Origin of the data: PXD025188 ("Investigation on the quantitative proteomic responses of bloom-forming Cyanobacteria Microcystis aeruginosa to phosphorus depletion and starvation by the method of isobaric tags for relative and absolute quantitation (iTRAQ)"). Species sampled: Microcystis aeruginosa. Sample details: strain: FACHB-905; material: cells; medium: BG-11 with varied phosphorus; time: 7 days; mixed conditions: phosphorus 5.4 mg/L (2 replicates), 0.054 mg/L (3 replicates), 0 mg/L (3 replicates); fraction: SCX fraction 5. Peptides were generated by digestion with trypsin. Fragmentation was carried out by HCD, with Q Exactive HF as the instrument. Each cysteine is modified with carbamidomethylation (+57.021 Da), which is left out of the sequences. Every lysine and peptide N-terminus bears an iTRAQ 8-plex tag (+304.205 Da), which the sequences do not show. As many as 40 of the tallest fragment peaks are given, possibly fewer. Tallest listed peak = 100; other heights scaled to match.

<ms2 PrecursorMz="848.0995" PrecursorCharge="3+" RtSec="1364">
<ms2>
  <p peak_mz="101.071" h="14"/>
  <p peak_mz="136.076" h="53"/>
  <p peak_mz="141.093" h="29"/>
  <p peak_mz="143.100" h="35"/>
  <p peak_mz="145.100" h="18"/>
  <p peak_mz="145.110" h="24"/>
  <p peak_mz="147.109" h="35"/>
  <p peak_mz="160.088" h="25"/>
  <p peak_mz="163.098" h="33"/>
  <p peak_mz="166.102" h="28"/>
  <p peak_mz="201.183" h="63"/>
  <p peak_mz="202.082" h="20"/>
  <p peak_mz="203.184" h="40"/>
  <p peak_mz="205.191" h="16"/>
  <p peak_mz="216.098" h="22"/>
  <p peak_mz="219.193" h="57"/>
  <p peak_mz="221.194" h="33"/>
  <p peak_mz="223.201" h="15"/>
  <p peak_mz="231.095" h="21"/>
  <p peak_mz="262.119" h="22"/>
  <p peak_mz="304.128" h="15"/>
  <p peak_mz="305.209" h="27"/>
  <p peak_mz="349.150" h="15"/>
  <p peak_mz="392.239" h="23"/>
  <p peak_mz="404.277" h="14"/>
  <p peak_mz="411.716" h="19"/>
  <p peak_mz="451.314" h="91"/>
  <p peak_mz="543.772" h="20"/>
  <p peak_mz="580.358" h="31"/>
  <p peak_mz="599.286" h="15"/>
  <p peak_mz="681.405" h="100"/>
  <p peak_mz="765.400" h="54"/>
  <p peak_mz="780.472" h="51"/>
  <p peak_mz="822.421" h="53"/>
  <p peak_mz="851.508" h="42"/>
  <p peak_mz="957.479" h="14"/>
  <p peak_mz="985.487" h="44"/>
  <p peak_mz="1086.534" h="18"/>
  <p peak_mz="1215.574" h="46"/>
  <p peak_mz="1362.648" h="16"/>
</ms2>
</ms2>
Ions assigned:
  681.405 y3
  451.314 y1
  765.400 b5
  136.076 imm Y
  822.421 b6
  780.472 y4
  1215.574 b9
  985.487 b7
  851.508 y5
  580.358 y2
  305.209 cleaved tag
  392.239 b1
  262.119 int FN
  216.098 int SQ
  231.095 int TE
  202.082 int NS
  1086.534 b8
  1362.648 b10
  349.150 int QGY
  101.071 imm Q
Peptide call: STSGQGYTEFNSQAVTEK
Conf.: 99%
Mods: only the fixed ones
Precursor mass error: -1.6 ppm
Bond coverage: 12 of 17
Neutral mass: 2541.277 Da